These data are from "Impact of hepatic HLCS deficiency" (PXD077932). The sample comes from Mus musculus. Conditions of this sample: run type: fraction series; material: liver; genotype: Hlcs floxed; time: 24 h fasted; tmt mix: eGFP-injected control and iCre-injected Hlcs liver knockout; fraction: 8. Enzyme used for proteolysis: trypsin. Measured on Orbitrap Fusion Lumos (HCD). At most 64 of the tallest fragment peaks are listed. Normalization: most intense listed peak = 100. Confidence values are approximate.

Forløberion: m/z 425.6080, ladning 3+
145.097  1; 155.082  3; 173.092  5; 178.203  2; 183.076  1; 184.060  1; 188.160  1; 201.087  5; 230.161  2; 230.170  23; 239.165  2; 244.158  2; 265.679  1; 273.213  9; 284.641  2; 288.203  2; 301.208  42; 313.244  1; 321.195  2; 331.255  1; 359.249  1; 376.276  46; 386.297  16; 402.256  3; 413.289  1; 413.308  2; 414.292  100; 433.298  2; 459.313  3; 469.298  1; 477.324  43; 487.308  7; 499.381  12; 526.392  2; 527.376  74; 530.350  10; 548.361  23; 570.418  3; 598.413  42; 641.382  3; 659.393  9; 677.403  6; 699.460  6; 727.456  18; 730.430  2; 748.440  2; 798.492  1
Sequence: (tmt)-ALIAEATK(tmt)
Match confidence: 99%
Calculated monoisotopic mass: 1273.8011 Da; Error: +0.8 ppm; Matched intensity: 94%; Bond coverage: 7 of 7; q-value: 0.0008; Observed mass: 1273.802 Da; Residues the ladder does not order: none
Identified fragments:
145.097  1 (AT-CO internal); 155.082  3 (AT-H2O internal); 173.092  5 (AT internal); 178.203  2 (?); 183.076  1 (AE-H2O internal); 184.060  1 (?); 188.160  1 (?); 201.087  5 (AE internal); 230.161  2 (y2-H2O++); 230.170  23 (intact tag); 239.165  2 (y2++); 244.158  2 (?); 265.679  1 (y3-H2O++); 273.213  9 (a1+); 284.641  2 (?); 288.203  2 (?); 301.208  42 (b1+); 313.244  1 (?); 321.195  2 (?); 331.255  1 (?); 359.249  1 (y1-NH3+); 376.276  46 (y1+); 386.297  16 (a2+); 402.256  3 (?); 413.289  1 (?); 413.308  2 (?); 414.292  100 (b2+); 433.298  2 (?); 459.313  3 (y2-H2O+); 469.298  1 (?); 477.324  43 (y2+); 487.308  7 (?); 499.381  12 (a3+); 526.392  2 (?); 527.376  74 (b3+); 530.350  10 (y3-H2O+); 548.361  23 (y3+); 570.418  3 (a4+); 598.413  42 (b4+); 641.382  3 (?); 659.393  9 (y4-H2O+); 677.403  6 (y4+); 699.460  6 (a5+); 727.456  18 (b5+); 730.430  2 (y5-H2O+); 748.440  2 (y5+); 798.492  1 (b6+)